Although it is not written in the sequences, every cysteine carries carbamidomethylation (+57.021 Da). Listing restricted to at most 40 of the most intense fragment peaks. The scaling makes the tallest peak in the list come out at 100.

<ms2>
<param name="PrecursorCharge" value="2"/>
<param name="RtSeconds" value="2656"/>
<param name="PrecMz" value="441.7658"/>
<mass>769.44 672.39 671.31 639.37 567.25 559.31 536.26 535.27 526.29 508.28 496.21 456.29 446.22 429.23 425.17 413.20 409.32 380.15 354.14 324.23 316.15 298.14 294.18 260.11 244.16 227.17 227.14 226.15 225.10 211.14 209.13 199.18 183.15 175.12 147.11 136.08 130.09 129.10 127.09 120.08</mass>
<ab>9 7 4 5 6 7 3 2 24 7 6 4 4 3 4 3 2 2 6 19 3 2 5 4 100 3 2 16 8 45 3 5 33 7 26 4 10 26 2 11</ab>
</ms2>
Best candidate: EVSPLLPK 70% / DSLPLLPK 5% / something unlisted 25%
Observed mass: 881.517 Da
Peak identities for the leading candidate:
y1 147.11
y2 244.16
b3 316.15
b4 413.20
b5 526.29
b6 639.37
y1-H2O 129.10
y1-NH3 130.09
y2-H2O 226.15
y2-NH3 227.14
b3-H2O 298.14
b5-H2O 508.28
int(PL-CO) 183.15
int(LL-CO) 199.18
int(PL) 211.14
int(LL) 227.17
int(PLL) 324.23

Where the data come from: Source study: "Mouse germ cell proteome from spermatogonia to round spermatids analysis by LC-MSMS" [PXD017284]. organism=Mus musculus. The sample: material: male germ cells; fraction: fraction 3. The digesting enzyme was trypsin. Spectra were acquired by HCD fragmentation; the instrument was Q Exactive HF.